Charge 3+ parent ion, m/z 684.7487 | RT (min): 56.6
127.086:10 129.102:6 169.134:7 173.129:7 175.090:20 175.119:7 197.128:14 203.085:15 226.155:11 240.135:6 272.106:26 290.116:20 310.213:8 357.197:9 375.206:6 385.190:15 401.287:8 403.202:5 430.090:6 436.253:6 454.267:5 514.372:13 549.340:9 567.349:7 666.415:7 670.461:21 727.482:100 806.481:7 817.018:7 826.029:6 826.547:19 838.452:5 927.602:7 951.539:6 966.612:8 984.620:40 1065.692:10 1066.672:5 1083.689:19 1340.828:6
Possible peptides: {"AMSLPVIGSIVGTVGGVLLIR": 0.99}
PTMs: none
Formula: C93H166N24O25S
Monoisotopic mass: 2051.2177 Da
Bond coverage: 13 of 20
Species: Akkermansia muciniphila
Neutral mass: 2051.224 Da
Order taken from the database: A1-M2, P5-I7, G8-I10, G16-V17
Fragment assignments:
169.134 → internal PV-CO
175.090 → a2
175.119 → y1
197.128 → internal PV
203.085 → b2
272.106 → b3-H2O
290.116 → b3
310.213 → internal LPV
375.206 → a4
385.190 → b4-H2O
401.287 → y3
403.202 → b4
454.267 → internal PVIGS
514.372 → y4
567.349 → internal PVIGSI
670.461 → y6
727.482 → y7
826.547 → y8
838.452 → b9-H2O
927.602 → y9
951.539 → b10-H2O
966.612 → y10-H2O
984.620 → y10
1066.672 → y11-NH3
1083.689 → y11
1340.828 → y14

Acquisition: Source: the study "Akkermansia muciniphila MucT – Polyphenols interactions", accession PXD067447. Organism: Akkermansia muciniphila ATCC BAA-835. Sample details: strain: MucT (ATCC BAA-835); material: cells; medium: basal medium; treatment: vehicle control; time: 21 h. Digestion: trypsin. The peptide ions were fragmented by HCD; the mass spectrometer was Orbitrap Exploris 480.